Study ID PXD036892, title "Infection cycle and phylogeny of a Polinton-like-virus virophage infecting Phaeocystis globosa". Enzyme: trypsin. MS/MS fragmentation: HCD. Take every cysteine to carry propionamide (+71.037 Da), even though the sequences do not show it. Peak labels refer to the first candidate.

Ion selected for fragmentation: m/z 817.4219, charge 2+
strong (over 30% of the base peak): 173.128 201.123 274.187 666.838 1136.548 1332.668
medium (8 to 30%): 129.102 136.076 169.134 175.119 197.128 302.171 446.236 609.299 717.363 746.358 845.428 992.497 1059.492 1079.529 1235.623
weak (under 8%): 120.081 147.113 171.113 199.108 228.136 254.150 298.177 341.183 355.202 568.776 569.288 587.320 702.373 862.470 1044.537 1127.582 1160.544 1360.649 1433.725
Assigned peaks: 120.081 [imm. F], 136.076 [imm. Y], 169.134 [int. PV-CO], 171.113 [int. TP-CO], 173.128 [a2], 175.119 [y1], 197.128 [int. PV], 199.108 [int. TP], 201.123 [b2], 254.150 [int. PVG], 274.187 [y2], 298.177 [int. TPV], 302.171 [b3], 341.183 [int. PVGS], 446.236 [y4], 568.776 [y10++], 587.320 [int. PVGSFV], 609.299 [y5], 666.838 [y12++], 717.363 [y13++], 746.358 [y6], 845.428 [y7], 992.497 [y8], 1079.529 [y9], 1136.548 [y10], 1235.623 [y11], 1332.668 [y12], 1360.649 [b13], 1433.725 [y13]
Candidate: SITPVGSFVHYGN[Deamidated]VR
How sure: very high
Mods: deamidation on N13 | Formula: C74H112N20O22 | Theoretical neutral mass: 1632.8260 Da | Precursor mass error: +2.0 ppm | Bond coverage: 12 of 14 | Protein: Ribosomal protein L3 (PANT1444_LOCUS20510, A0A7S0NGC1) | Position in protein: 304-318 | Observed mass: 1632.829 Da | Order taken from the database: S1-I2, G12-N13